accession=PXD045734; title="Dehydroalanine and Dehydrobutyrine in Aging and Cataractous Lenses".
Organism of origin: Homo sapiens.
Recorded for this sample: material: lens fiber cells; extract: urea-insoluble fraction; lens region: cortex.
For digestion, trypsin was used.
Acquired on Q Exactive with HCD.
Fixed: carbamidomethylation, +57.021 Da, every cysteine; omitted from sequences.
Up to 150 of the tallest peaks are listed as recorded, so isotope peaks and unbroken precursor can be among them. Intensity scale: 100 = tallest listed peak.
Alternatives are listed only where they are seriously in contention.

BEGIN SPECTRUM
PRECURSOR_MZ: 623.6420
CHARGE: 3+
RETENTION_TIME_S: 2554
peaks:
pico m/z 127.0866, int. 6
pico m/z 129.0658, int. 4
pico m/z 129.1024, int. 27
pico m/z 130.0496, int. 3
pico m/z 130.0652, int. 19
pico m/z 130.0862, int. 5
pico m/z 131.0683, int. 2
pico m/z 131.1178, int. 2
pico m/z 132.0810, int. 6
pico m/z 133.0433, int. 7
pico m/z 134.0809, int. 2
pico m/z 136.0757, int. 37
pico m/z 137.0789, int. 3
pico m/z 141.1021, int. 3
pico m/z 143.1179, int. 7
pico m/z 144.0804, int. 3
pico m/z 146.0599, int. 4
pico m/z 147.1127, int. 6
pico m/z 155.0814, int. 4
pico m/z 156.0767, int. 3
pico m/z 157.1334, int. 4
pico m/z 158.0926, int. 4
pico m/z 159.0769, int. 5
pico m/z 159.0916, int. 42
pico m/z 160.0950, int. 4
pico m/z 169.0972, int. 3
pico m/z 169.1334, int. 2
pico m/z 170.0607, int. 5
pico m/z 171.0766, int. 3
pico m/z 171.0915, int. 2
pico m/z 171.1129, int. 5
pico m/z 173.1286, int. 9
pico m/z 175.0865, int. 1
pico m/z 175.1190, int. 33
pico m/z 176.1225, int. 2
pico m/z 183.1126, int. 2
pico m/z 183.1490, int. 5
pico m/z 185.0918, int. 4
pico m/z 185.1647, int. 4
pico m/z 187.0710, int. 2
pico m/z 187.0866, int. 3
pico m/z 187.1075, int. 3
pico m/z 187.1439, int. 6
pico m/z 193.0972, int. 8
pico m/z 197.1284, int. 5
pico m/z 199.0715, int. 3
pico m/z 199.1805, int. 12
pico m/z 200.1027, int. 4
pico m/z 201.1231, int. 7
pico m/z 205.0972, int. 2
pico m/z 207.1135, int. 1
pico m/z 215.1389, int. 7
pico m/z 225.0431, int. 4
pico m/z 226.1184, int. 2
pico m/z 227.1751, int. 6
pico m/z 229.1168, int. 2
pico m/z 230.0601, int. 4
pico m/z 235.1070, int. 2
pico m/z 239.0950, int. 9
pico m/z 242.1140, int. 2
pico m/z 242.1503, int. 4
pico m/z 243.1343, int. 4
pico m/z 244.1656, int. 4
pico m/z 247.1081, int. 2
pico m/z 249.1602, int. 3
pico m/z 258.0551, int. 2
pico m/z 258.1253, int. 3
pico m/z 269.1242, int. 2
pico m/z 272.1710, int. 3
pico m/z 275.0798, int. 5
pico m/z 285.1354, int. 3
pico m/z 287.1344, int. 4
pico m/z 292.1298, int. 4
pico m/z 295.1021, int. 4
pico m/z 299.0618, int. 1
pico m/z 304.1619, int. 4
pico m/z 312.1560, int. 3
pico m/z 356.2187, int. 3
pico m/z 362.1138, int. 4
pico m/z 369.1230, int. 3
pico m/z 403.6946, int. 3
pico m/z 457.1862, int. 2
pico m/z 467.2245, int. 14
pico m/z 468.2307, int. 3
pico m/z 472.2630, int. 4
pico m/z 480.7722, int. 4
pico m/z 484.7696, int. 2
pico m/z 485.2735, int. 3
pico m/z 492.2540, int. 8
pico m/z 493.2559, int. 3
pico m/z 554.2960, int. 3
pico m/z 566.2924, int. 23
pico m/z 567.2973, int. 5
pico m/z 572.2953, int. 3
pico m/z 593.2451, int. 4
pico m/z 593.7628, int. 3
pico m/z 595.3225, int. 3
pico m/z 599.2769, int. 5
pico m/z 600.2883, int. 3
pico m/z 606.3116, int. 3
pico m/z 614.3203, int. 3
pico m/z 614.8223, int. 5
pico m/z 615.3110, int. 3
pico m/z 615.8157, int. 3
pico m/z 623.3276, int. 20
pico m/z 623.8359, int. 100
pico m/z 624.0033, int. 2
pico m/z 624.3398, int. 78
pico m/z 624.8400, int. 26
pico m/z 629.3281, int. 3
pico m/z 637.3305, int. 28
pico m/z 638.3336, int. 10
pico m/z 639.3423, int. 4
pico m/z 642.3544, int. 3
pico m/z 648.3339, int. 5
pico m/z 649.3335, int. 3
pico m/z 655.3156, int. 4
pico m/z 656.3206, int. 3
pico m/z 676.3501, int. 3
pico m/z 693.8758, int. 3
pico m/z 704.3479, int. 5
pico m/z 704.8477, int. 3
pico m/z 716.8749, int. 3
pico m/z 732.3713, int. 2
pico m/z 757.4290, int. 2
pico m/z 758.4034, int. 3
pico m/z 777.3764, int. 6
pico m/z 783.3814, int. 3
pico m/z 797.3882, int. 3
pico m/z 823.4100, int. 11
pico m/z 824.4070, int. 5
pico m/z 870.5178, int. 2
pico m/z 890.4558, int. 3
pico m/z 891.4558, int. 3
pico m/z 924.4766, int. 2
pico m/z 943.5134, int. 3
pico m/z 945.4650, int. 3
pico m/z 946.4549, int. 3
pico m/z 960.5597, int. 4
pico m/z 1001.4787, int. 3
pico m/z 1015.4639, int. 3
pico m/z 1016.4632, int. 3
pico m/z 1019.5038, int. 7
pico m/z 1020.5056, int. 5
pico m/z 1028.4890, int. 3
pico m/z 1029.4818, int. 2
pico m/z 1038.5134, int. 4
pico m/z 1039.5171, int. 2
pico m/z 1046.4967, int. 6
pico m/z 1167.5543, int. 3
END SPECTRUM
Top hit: CNSIKVEGGTWAVYER 99%
Monoisotopic mass: 1867.8887 Da | Precursor error: +8.3 ppm | Intensity explained: 29% | Backbone bonds with an ion: 10 of 15 | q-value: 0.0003 | Protein: Gamma-crystallin S (CRYGS, P22914) | Residues: 37-52 | Protein's organism: Homo sapiens | Order not fixed by the main ion series: C1-N2, I4-V6, G8-T10
Peak identities: 159.09 [imm W] | 136.08 [imm Y] | 175.12 [y1] | 637.33 [y5] | 566.29 [y4] | 467.22 [y3] | 823.41 [y6] | 638.33 [y5+i] | 133.04 [a1] | 1046.50 [b10] | 824.41 [y6+i] | 275.08 [b2] | 567.30 [y4+i] | 362.11 [b3] | 287.13 [y2-NH3] | 158.09 [y1-NH3] | 1038.51 [y9] | 639.34 [y5+2i] | 160.10 [imm W+i] | 304.16 [y2] | 1028.49 [b10-H2O] | 468.23 [y3+i] | 783.38 [b14(2+)] | 137.08 [imm Y+i] | 1167.55 [y10] | 403.69 [y6-NH3(2+)] | 176.12 [y1+i] | 258.06 [b2-NH3] | 1039.52 [y9+i] | 457.19 [b4-H2O]